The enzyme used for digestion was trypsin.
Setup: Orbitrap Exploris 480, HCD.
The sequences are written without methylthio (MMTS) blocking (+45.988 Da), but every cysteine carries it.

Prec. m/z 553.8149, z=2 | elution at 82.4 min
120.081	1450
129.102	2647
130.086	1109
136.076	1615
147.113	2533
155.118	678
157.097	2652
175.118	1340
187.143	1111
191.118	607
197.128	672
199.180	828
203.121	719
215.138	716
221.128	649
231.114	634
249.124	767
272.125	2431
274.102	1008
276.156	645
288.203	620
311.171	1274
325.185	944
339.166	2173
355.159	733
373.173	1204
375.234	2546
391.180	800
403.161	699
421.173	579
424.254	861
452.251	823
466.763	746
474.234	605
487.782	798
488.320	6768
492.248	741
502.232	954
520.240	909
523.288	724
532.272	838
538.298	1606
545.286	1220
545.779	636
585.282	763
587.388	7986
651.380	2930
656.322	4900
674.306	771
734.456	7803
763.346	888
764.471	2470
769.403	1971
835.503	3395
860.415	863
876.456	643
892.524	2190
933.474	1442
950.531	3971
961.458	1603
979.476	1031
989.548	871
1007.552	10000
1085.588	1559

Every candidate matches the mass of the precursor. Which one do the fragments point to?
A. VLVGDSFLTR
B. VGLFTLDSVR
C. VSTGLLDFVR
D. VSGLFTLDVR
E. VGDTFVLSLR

(E)
Matched b and y ions by option: 2 for A, 4 for B, 3 for C, 2 for D and 13 for E.

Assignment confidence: very strong, 99%
Assignments:
| m/z | ion |
|---|---|
| 120.081 | F immonium |
| 129.102 | a2 |
| 157.097 | b2 |
| 175.118 | y1 |
| 221.128 | int TF-CO |
| 231.114 | int TF-H2O |
| 249.124 | int TF |
| 272.125 | b3 |
| 274.102 | int GDT |
| 288.203 | y2 |
| 355.159 | b4-H2O |
| 373.173 | b4 |
| 375.234 | y3 |
| 421.173 | int GDTF |
| 466.763 | y8-H2O^2 |
| 488.320 | y4 |
| 492.248 | a5 |
| 502.232 | b5-H2O |
| 520.240 | b5 |
| 587.388 | y5 |
| 734.456 | y6 |
| 835.503 | y7 |
| 950.531 | y8 |
| 989.548 | y9-H2O |
| 1007.552 | y9 |
Looks chimeric with: LTQILSYLR [z=2] - b2 215.138, y4 538.298, y5 651.380, y6 764.471, y7 892.524